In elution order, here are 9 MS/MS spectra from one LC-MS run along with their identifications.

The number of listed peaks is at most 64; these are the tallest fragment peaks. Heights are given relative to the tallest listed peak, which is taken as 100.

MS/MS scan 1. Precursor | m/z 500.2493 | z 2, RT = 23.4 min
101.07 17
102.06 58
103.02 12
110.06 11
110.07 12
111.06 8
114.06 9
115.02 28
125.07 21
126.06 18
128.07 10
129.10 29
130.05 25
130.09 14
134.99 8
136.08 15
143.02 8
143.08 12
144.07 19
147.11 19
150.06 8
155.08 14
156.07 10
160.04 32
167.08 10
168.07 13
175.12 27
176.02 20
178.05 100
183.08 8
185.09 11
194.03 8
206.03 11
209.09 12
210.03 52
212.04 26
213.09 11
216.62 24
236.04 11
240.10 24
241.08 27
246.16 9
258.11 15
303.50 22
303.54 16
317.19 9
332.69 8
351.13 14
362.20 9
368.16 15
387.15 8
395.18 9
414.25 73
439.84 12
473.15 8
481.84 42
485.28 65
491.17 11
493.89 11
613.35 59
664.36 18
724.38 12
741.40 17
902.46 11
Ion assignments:
ion	m/z
y1	175.12
y2	246.16
y3	317.19
y4	414.25
y5	485.28
y6	613.35
y7	741.40
b1	130.05
b3	387.15
y7-NH3	724.38
b2-H2O	241.08
a1	102.06
imm(Q)	101.07
Best hit: (ac)-SEQQAPAAR - 0.99

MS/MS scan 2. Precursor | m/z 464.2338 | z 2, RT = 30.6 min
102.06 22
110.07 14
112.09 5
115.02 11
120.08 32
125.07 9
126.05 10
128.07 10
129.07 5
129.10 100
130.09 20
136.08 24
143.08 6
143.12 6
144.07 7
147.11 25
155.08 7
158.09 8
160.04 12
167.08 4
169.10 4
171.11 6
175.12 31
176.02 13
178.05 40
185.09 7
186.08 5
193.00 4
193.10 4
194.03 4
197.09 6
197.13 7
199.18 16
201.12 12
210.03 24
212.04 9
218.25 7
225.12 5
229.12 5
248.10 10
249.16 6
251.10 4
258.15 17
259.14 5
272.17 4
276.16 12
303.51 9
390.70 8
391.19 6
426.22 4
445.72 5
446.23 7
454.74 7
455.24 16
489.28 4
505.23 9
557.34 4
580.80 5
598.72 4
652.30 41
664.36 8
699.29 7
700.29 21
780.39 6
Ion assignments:
ion	m/z
y1	147.11
y2	276.16
y4	505.23
y6	780.39
y6²⁺	390.70
b5	652.30
y1-H2O	129.10
y1-NH3	130.09
y2-H2O	258.15
b2-NH3	259.14
imm(E)	102.06
imm(F)	120.08
Best hit: FKFNDEK - 0.90

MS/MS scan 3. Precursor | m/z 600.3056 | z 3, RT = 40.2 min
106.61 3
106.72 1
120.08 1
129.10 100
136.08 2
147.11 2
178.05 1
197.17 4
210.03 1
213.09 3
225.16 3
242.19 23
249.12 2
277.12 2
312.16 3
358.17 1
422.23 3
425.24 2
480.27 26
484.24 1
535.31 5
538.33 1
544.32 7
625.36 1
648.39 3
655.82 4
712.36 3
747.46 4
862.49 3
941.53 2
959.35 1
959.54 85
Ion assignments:
ion	m/z
y1	147.11
y12²⁺	655.82
y13²⁺	712.36
b2	277.12
y1-H2O	129.10
b3-H2O	358.17
a2	249.12
imm(F)	120.08
Best hit: EFVLGSVSHNVM(ox)QHAK - 0.90

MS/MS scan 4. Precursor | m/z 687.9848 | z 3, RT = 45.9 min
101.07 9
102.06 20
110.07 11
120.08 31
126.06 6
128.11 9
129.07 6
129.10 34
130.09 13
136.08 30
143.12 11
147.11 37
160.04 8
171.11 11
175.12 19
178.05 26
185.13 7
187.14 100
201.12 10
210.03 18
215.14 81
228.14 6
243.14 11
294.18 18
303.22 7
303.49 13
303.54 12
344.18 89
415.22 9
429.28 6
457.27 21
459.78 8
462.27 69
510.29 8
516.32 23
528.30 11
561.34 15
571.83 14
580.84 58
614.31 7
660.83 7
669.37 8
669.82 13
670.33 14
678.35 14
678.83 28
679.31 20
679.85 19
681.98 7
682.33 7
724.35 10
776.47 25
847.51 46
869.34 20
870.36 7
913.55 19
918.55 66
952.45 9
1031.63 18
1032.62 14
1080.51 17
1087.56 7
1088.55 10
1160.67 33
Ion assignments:
ion	m/z
y1	147.11
y6	724.35
y10	1080.51
b8	869.34
y1-H2O	129.10
y1-NH3	130.09
precursor-H2O³⁺	681.98
imm(E)	102.06
imm(H)	110.07
imm(Y)	136.08
Best hit: HM(ox)NPC(cam)GVGIGADIDEAYVK - 0.90
Likely co-fragmented peptide: TIEIAASKVPAFK [z=2] - b2 215.14, y2 294.18, b3 344.18, b4 457.27, y4 462.27, b5 528.30, y5 561.34, y7 776.47, y8 847.51, y11 1160.67

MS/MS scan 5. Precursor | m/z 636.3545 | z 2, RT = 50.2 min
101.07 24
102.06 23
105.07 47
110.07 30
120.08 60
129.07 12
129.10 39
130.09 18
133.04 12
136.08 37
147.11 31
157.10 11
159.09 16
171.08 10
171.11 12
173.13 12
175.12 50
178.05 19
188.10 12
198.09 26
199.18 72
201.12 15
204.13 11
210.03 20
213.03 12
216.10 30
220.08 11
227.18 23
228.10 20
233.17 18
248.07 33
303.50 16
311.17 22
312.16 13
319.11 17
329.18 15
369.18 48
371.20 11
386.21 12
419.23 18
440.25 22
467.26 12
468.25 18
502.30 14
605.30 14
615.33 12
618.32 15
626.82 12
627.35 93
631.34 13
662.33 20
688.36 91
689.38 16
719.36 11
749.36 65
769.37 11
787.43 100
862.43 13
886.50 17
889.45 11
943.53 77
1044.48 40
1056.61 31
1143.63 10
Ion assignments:
ion	m/z
y1	175.12
y4	502.30
y5	631.34
y6	688.36
y7	787.43
y8	886.50
y9	943.53
y10	1056.61
y11	1143.63
b2	216.10
b3	329.18
b4	386.21
y3-H2O	371.20
b2-H2O	198.09
b3-H2O	311.17
b3-NH3	312.16
b4-NH3	369.18
b5-H2O	467.26
b5-NH3	468.25
a1	101.07
a2	188.10
precursor-H2O²⁺	627.35
internal GV-CO	129.10
internal GV	157.10
internal IG	171.11
internal SI-CO	173.13
internal SI	201.12
imm(E)	102.06
Best hit: QSIGVVGEIVDR - 0.99

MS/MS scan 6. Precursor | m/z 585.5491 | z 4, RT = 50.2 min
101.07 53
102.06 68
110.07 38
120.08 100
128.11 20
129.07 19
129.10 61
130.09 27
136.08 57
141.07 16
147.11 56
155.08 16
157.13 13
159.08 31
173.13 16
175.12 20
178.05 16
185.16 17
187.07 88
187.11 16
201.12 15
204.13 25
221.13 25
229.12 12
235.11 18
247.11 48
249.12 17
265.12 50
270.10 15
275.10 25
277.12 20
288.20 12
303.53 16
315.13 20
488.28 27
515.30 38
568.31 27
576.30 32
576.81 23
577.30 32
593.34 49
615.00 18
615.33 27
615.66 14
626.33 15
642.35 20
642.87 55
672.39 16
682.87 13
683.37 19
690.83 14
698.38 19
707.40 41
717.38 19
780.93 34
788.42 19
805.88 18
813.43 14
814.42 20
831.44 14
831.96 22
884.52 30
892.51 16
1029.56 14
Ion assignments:
ion	m/z
y1	147.11
y8	892.51
y9	1029.56
y9²⁺	515.30
y11²⁺	593.34
y12²⁺	642.87
y13²⁺	707.40
y14²⁺	780.93
y15²⁺	831.44
y1-H2O	129.10
y1-NH3	130.09
y13-H2O²⁺	698.38
b2-H2O	275.10
a1	102.06
a2	265.12
internal GEQ	315.13
imm(Q)	101.07
imm(H)	110.07
imm(F)	120.08
imm(Y)	136.08
Best hit: EYGEQATFEVGVHGLHPDLIK - 0.90

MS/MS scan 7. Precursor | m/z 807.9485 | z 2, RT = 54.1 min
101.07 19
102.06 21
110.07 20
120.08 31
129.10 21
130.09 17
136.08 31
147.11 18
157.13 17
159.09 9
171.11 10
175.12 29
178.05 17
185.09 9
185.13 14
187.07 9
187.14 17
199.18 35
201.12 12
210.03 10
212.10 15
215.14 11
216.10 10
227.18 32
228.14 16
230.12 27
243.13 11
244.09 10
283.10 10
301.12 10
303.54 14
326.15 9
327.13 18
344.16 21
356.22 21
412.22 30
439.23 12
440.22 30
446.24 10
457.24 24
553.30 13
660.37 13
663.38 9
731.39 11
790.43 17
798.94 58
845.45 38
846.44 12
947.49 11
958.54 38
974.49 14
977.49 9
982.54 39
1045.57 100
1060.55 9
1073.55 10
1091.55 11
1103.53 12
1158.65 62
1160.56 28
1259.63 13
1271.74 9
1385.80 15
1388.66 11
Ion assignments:
ion	m/z
y1	175.12
y4	446.24
y6	660.37
y8	845.45
y9	958.54
y10	1045.57
y11	1158.65
y12	1271.74
y13	1385.80
b2	230.12
b3	344.16
b4	457.24
b2-H2O	212.10
b3-H2O	326.15
b3-NH3	327.13
b4-H2O	439.23
b4-NH3	440.22
b5-NH3	553.30
a1	101.07
precursor-H2O²⁺	798.94
internal TI-CO	187.14
internal IL-CO	199.18
internal LS	201.12
internal TI	215.14
internal TN	216.10
internal IL	227.18
internal NI	228.14
internal IE	243.13
imm(E)	102.06
Best hit: QTNILSLNATIEAAR - 0.99

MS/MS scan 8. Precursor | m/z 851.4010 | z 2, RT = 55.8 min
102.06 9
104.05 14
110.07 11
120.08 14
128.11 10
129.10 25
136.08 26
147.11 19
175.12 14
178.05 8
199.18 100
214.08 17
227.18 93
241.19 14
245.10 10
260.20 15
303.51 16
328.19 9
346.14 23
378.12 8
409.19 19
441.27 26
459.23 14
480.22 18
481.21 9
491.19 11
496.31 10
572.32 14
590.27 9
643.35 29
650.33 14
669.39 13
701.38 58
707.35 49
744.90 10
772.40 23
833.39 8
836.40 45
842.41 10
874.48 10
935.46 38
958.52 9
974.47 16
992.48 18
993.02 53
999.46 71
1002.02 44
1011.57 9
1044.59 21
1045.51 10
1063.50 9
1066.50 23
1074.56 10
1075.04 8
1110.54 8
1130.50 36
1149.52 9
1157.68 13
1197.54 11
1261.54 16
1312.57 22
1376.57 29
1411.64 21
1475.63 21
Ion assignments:
ion	m/z
y1	175.12
y3	409.19
y4	480.22
y6	650.33
y7	707.35
y8	836.40
y9	999.46
y10	1130.50
y11	1261.54
y12	1376.57
y13	1475.63
b2	227.18
b4	441.27
b5	572.32
y7-CH4SO	643.35
y8-CH4SO	772.40
y9-CH4SO	935.46
y10-CH4SO	1066.50
y11-CH4SO	1197.54
y12-CH4SO	1312.57
y13-CH4SO	1411.64
a2	199.18
precursor-H2O²⁺	842.41
internal IVD	328.19
internal VDM	346.14
internal DMM	378.12
internal IVDM	459.23
imm(E)	102.06
imm(M)	104.05
imm(Y)	136.08
Best hit: LIVDMMYEGGLASM(ox)R - 0.90

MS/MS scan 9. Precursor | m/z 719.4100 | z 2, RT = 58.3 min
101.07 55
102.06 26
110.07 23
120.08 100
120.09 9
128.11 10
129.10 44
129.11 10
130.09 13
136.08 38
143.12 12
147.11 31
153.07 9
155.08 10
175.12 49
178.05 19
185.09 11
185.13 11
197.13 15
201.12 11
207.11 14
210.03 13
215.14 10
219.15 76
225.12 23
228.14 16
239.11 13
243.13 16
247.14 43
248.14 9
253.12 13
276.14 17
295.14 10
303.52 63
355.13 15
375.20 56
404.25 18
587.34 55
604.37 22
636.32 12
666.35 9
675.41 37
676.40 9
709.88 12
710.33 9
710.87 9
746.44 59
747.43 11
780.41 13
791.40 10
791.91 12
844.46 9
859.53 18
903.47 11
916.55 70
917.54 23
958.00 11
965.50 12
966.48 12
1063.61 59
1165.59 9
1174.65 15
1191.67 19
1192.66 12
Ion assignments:
ion	m/z
y1	147.11
y4	404.25
y6	604.37
y7	675.41
y8	746.44
y9	859.53
y10	916.55
y11	1063.61
y12	1191.67
b2	247.14
b3	375.20
b12	1192.66
y1-H2O	129.10
y1-NH3	130.09
y6-NH3	587.34
y12-NH3	1174.65
b9-H2O	903.47
a2	219.15
internal LA	185.13
internal SL	201.12
internal VQ	228.14
internal QF-CO	248.14
internal QF	276.14
imm(Q)	101.07
imm(F)	120.08
Best hit: FVQFGLAASLSAVK - 0.99

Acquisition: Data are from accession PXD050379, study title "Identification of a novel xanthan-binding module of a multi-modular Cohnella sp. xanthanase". Origin (species): Cohnella sp. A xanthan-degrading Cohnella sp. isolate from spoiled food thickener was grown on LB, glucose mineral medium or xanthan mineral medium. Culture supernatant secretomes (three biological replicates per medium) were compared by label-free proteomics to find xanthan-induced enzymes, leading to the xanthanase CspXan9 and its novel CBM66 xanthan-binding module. For digestion, trypsin was used. The spectra come from Q Exactive HF, and fragmentation was by HCD.